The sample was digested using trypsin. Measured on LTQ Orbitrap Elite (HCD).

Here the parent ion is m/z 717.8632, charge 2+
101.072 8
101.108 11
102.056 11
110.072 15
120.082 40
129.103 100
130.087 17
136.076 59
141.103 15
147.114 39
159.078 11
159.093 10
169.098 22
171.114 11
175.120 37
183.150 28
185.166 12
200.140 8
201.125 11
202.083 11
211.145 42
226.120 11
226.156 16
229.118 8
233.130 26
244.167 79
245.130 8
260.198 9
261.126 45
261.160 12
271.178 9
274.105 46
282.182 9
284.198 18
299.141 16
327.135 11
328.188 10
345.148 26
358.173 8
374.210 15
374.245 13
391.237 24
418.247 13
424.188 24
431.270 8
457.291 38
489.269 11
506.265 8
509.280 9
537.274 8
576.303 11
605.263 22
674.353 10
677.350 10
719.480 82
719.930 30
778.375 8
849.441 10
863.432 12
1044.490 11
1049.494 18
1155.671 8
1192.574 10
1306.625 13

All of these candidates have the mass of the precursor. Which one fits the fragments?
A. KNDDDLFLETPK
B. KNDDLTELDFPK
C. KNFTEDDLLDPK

Result: B, KNDDLTELDFPK. The b and y ions that match come to 5 for A, 9 for B and 4 for C.

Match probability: 0.99
What each peak is:
m/z 101.108: a1
m/z 102.056: E immonium
m/z 120.082: F immonium
m/z 129.103: y1-H2O
m/z 130.087: y1-NH3
m/z 147.114: y1
m/z 226.120: b2-NH3
m/z 226.156: y2-H2O
m/z 244.167: y2
m/z 358.173: b3
m/z 374.210: y3-NH3
m/z 391.237: y3
m/z 506.265: y4
m/z 849.441: y7
m/z 1044.490: b9
m/z 1192.574: y10
m/z 1306.625: y11